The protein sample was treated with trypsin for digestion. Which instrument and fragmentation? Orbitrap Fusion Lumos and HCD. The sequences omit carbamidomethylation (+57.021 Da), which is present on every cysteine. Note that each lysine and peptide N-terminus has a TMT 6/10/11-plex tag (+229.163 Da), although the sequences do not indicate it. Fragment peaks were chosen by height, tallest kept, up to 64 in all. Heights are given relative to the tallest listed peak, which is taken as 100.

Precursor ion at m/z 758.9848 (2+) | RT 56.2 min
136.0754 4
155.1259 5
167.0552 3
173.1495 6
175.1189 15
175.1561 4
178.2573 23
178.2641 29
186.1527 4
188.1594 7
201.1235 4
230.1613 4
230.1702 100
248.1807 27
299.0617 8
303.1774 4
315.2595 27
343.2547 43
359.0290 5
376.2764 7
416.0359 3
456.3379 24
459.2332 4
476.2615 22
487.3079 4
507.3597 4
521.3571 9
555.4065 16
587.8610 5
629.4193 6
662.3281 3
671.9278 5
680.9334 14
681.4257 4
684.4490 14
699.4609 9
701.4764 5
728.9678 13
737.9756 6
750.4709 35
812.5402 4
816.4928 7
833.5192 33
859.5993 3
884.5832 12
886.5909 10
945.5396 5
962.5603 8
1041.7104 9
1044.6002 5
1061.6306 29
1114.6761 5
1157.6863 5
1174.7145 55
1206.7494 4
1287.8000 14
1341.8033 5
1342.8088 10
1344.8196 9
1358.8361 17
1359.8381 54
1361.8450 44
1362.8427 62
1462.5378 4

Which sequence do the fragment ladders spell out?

Since the precursor at m/z 758.9848 has charge 2+, its neutral mass is 1515.955 Da.

y ions, from the C-terminus, starting at water plus a proton (19.018):
y1 175.1189: +156.1011 = R
y 476.2615: +301.1426 = a gap, not read here
y 833.5192: +357.2577 = K(+229.16)
y 962.5603: +129.0411 = E
y 1061.6306: +99.0703 = V
y 1174.7145: +113.0839 = L/I
From the last y ion to the whole peptide (MH+): 342.25 = L/I with the terminal +229.16

With a proton (1.007) as the starting point, the b ladder from the N-terminus reads:
b1 343.2547: +342.2474 = L/I with the terminal +229.16
b2 456.3379: +113.0832 = L/I
b3 555.4065: +99.0686 = V
b4 684.4490: +129.0425 = E
b5 1041.7104: +357.2614 = K(+229.16)

These singly charged ions give only part of the sequence: LLVEK<301.1426>R. Leu and Ile weigh the same, so both are written L.

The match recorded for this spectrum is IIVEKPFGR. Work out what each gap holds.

301.1426: PFG, 301.143 by calculation
Calculated mass 1515.954 Da; observed 1515.955 Da.

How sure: 99%
Marked peaks: 230.1702 [whole tag], 1174.7145 [y8], 343.2547 [b1], 750.4709 [p-NH3^2], 833.5192 [y5], 1061.6306 [y7], 315.2595 [a1], 456.3379 [b2], 476.2615 [y4], 555.4065 [b3], 175.1189 [y1], 684.4490 [b4], 521.3571 [b5^2], 699.4609 [internal IVEK], 1041.7104 [b5], 962.5603 [y6], 816.4928 [y5-NH3], 945.5396 [y6-NH3], 587.8610 [y8^2], 671.9278 [b8^2], 1157.6863 [y8-NH3], 1044.6002 [y7-NH3], 459.2332 [y4-NH3]